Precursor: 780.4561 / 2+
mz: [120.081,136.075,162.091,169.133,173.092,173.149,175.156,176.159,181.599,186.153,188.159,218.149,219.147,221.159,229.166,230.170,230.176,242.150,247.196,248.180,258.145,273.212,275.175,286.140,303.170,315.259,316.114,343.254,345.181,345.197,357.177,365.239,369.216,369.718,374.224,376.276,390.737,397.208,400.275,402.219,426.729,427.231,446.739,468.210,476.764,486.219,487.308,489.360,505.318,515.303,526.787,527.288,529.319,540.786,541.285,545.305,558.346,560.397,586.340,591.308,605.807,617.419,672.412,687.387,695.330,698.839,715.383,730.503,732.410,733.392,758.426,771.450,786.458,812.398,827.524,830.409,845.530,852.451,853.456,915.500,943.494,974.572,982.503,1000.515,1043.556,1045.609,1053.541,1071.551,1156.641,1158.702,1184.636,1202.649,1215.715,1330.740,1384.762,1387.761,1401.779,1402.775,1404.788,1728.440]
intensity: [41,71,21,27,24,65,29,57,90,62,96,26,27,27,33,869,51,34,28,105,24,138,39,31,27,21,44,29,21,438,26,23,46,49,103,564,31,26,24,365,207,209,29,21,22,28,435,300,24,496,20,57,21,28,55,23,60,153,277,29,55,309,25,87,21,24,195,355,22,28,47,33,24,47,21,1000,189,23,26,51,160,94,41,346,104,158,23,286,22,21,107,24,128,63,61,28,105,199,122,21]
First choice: [TMT6plex]-DGLAEDLGALK[TMT6plex] [99%]
Theoretical neutral mass: 1558.8972 Da
Explained intensity: 72%
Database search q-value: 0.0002
Measured neutral mass: 1558.898 Da
Residues the ladder does not order: none
Fragment ions:
b6+: 830.409
whole tag: 230.170
y1+: 376.276
b3+: 515.303
b1+: 345.197
a3+: 487.308
b2+: 402.219
y5+: 730.503
b8+: 1000.515
y4+: 617.419
y2+: 489.360
b9+: 1071.551
b4+: 586.340
b5+: 715.383
y6+: 845.530
b7+: 943.494
y8+: 1045.609
y3+: 560.397
y10+: 1215.715
b10+: 1184.636
a9+: 1043.556
a2+: 374.224
y7+: 974.572
a5+: 687.387
a4+: 558.346
a7+: 915.500
b6-H2O+: 812.398
internal AED: 316.114
b8-H2O+: 982.503
internal GLA: 242.150
prec-H2O++: 771.450
internal DLG: 286.140
internal DLGA: 357.177
b9-H2O+: 1053.541
a10+: 1156.641
y6-H2O+: 827.524
y9+: 1158.702

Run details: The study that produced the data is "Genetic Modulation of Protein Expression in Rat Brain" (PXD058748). The sample was obtained from Rattus norvegicus. Recorded for this sample: material: whole brain. Proteolysis was carried out with trypsin. Fragmentation was carried out by HCD, with Orbitrap Fusion as the instrument.